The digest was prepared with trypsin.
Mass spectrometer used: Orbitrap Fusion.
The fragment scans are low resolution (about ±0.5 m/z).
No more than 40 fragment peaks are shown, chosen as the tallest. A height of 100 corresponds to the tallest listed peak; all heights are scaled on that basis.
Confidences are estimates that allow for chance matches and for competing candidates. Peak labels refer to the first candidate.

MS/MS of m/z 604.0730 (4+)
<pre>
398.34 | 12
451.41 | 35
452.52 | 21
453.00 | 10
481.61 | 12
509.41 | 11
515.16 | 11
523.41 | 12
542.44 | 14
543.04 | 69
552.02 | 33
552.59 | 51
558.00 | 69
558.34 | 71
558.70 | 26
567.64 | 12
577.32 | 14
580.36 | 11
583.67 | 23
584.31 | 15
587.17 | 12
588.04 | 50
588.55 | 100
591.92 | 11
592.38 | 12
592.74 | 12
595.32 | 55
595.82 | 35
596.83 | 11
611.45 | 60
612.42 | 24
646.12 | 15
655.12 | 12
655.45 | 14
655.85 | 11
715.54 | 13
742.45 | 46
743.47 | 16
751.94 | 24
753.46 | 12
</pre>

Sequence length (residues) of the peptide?
The peptide is 12 residues long.

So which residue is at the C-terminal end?
K, that is, lysine.

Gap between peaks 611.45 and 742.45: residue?
For a gap of 131.00, the match is methionine (M), with residue mass 131.04.

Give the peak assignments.
451.41	y(1)
523.41	b(4)^2
558.34	b(9)^3
611.45	y(2)
612.42	y(2) iso1
742.45	y(3)
743.47	y(3) iso1
753.46	y(9)^2

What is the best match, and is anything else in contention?
- [TMTpro]-GNK[TMTpro]HM[Oxidation]YSTQMC[Carbamidomethyl]K[TMTpro] (0.90)
- [TMTpro]-GNK[TMTpro]HMYSTQM[Oxidation]C[Carbamidomethyl]K[TMTpro] (0.10)
Localization is not certain.

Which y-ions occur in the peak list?
y1, y2, y3 and y9.

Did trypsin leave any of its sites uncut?
It contains 1, located after K3.

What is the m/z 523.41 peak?
That peak, m/z 523.41, is b(4)^2: the first 4 residues (GNKH), charge 2+.

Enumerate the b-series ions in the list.
b4 and b9.